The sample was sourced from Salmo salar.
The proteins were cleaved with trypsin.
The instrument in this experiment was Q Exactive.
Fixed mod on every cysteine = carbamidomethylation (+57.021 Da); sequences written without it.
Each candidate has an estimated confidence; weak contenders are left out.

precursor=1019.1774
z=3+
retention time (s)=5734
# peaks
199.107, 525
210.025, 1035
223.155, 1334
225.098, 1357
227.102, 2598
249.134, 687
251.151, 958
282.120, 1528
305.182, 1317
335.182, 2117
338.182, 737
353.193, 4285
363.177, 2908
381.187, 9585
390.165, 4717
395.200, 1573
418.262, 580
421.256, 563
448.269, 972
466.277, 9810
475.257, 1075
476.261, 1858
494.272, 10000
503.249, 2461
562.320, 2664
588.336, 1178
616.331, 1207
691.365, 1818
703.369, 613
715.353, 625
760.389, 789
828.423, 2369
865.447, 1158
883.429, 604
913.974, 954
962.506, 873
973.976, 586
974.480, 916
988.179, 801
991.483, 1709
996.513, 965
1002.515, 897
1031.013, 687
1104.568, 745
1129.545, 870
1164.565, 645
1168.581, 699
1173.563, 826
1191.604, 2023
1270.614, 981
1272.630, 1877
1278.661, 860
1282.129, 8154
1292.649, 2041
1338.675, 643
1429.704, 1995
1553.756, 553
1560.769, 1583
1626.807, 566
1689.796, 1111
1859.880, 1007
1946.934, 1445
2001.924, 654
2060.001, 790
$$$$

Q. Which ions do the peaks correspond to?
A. 494.272 = b5, 466.277 = a5, 381.187 = b4, 1282.129 = b23-H2O++, 390.165 = internal PEY, 353.193 = a4, 363.177 = b4-H2O, 562.320 = y6, 227.102 = internal PE, 503.249 = internal IPEY, 828.423 = y8, 1292.649 = y12, 1191.604 = y11, 1429.704 = y13, 1272.630 = y23-H2O++, 476.261 = b5-H2O, 691.365 = y7, 991.483 = y9, 1560.769 = y14, 282.120 = internal GSH, 1946.934 = y18, 225.098 = internal SH, 223.155 = internal HI-CO, 305.182 = y3, 616.331 = internal PEYLL, 1689.796 = y15, 1859.880 = y17, 996.513 = b9, 251.151 = internal HI, 974.480 = y18++ iso1, 2060.001 = y19, 1104.568 = y10, 338.182 = internal SHI, 1168.581 = y21++, 715.353 = y13++, 703.369 = internal PEYLLS, 883.429 = b8, 973.976 = y18++, 418.262 = y4, 1626.807 = b15, 199.107 = internal PE-CO

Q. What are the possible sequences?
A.
#1 VGSHIPEYLLSGLEMHTSLYHESGLSAK - 99%

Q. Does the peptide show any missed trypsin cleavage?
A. No site was missed.